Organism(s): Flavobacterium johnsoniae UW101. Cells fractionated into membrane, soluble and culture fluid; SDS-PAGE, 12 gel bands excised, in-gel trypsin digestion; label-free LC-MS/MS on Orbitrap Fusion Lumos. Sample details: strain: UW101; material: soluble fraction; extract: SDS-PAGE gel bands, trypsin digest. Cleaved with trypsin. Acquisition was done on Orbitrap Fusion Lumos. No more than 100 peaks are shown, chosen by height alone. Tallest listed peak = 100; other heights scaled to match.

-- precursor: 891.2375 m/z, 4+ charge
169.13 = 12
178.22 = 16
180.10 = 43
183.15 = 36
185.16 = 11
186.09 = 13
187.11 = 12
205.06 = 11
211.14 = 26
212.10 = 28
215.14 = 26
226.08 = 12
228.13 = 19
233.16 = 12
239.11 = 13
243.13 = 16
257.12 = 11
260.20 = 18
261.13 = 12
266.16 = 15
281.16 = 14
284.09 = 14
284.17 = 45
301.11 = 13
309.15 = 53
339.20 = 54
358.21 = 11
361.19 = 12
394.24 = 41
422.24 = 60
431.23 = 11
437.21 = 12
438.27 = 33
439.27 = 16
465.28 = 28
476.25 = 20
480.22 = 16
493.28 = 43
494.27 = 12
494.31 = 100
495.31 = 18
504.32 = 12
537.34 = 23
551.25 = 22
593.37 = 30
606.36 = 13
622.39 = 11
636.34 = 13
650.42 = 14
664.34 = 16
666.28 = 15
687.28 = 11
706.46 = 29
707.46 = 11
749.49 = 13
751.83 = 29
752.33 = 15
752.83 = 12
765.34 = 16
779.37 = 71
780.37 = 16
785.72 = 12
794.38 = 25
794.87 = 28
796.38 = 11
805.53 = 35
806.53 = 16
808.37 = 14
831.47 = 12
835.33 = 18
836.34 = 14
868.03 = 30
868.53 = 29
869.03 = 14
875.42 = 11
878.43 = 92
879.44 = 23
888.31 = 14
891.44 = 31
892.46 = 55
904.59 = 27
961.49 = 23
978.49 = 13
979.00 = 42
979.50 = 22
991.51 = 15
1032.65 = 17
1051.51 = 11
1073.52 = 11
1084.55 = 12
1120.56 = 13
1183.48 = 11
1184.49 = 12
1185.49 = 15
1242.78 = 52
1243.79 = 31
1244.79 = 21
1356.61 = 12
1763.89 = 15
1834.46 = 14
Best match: LM(+15.99)GALIM(+15.99)THSDDQGLVLPPNLAPIQVVIVPIHK - probable
Calculated mass: 3560.9463 Da
Precursor error: -7.1 ppm
Intensity explained: 42%
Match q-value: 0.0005
Protein's organism: Flavobacterium johnsoniae
Peak identities:
y2 +HK	284.17
y4 +PI	494.31
y5 +V	593.37
y6 +I	706.46
y7 +V	805.53
y8 +V	904.59
y9 +Q	1032.65
y11 +PI	1242.78
y16^2	868.03
b2 +LM(+15.99)	261.13
b14^2	751.83
b15^2 +L	808.37
y2-H2O	266.16
b5-CH4SO	438.27
b17-CH4SO	1763.89
internal DQG	301.11
internal PPN	309.15
internal PIQ	339.20
internal LPPN	422.24
internal PPNLA	493.28
internal PIQVV	537.34
internal PNLAPI	606.36
internal PIQVVI	650.42
b5-CH4SO 13C	439.27
y4 13C	495.31
y6 13C	707.46
b14^2 13C	752.33
b14^2 13C2	752.83
y7 13C	806.53
y16^2 13C	868.53
y16^2 13C2	869.03
y11 13C	1243.79
y11 13C2	1244.79